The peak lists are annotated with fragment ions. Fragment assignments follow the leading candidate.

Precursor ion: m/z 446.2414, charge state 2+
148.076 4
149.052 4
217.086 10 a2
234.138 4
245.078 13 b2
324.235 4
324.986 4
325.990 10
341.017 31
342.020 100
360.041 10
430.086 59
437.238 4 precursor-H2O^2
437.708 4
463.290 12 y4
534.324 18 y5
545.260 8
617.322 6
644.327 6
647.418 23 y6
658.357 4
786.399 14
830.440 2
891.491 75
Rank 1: DELASTKK 0.90
Modifications: none
Chemical formula: C37H66N10O15
Precursor neutral mass: 890.468 Da
Residues the ladder does not order: D1-E2, S5-K8

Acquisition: Enzymatic digestion was performed using trypsin.